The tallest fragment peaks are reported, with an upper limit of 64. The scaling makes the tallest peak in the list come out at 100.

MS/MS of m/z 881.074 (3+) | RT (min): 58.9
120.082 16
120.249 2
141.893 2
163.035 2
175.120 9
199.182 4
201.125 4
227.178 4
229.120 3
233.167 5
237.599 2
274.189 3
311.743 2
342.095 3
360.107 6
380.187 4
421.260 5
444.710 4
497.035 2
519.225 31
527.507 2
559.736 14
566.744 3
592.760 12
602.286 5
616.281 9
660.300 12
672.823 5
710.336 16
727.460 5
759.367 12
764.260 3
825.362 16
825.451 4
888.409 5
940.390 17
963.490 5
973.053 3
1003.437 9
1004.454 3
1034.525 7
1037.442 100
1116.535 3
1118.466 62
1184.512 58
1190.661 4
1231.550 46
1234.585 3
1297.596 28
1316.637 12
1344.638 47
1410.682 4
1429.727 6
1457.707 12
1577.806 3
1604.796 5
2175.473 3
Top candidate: DRTTGEVEDDLLIFPDDC[Carbamidomethyl]EFVR 0.99
Modifications: carbamidomethylation on C18
Formula: C113H173N29O42S
Monoisotopic mass: 2640.2014 Da
Bond coverage: 15 of 21
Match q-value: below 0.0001
Neutral mass: 2640.200 Da
Order not fixed by the main ion series: D1-E6, C18-E19
What each peak is: immonium F 120.082, y1 175.120, int(LL-CO) 199.182, int(EV-CO) 201.125, int(LL) 227.178, int(EV) 229.120, y2 274.189, int(EDD-H2O) 342.095, int(EDD) 360.107, b7 2+ 380.187, y3 421.260, b8 2+ 444.710, y8 2+ 519.225, b10 2+ 559.736, y9 2+ 592.760, b11 2+ 616.281, b6 660.300, b12 2+ 672.823, y5 710.336, b7 759.367, int(PDDC[Carbamidomethyl]EF) 764.260, y6 825.362, b8 888.409, y7 940.390, b9 1003.437, y8 1037.442, b10 1118.466, y9 1184.512, b11 1231.550, y10 1297.596, a12 1316.637, b12 1344.638, y11 1410.682, b14 1604.796

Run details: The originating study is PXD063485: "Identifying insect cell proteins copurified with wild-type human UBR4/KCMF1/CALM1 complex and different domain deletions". Source organism: Trichoplusia ni. Conditions of this sample: strain: High Five cells; material: purified recombinant human UBR4/KCMF1/CALM1 complex with copurified insect proteins; extract: HisTrap affinity and size-exclusion purification. Digested with trypsin. Instrument and fragmentation method: Orbitrap Exploris 480, HCD.